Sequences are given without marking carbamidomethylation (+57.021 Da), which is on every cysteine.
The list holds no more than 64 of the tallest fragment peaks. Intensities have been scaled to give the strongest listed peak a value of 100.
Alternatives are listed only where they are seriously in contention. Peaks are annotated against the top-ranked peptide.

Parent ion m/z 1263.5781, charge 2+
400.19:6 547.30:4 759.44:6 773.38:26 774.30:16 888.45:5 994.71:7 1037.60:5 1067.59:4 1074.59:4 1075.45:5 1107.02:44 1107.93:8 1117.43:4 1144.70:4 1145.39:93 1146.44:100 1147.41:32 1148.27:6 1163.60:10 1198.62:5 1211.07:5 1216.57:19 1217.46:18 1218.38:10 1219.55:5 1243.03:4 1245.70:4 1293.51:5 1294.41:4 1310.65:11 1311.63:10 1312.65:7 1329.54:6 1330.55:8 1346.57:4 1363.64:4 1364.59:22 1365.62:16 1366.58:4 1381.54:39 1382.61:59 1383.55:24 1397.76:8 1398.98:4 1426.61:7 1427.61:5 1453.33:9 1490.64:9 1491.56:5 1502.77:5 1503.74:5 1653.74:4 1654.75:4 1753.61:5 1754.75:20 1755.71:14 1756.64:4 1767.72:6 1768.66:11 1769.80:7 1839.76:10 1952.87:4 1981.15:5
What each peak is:
- y9, 1145.39
- b12, 1381.54
- y6, 773.38
- b12-NH3, 1364.59
- y10, 1216.57
- y10 iso1, 1217.46
- y6 iso1, 774.30
- b12-NH3 iso1, 1365.62
- b11, 1310.65
- b11 iso1, 1311.63
- y14, 1767.72
- b7, 759.44
- y11, 1329.54
- y3, 400.19
- b11-NH3, 1293.51
- y20-H2O^2+, 1211.07
- y10-H2O, 1198.62
- y7, 888.45
- b15, 1753.61
- b9, 1037.60
- b11-NH3 iso1, 1294.41
- b12-H2O, 1363.64
Possible sequences:
* SNIPYLADYCLAPCDPEFPQR, 0.90
Formula: C112H164N28O35S2 | Theoretical neutral mass: 2525.1355 Da | Bonds covered: 8 of 20 | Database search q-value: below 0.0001 | Measured neutral mass: 2525.142 Da | Residues whose order the peaks leave open: S1-A7, D8-Y9, P13-C14, P16-F18, P19-R21

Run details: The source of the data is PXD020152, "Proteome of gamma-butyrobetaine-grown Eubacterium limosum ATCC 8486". The sample was obtained from Eubacterium limosum. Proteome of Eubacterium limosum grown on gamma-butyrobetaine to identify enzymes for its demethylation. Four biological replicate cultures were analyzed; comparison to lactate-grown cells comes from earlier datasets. Cleaved with trypsin. Instrument of acquisition: Orbitrap Fusion. The fragment scans are low resolution (about ±0.5 m/z).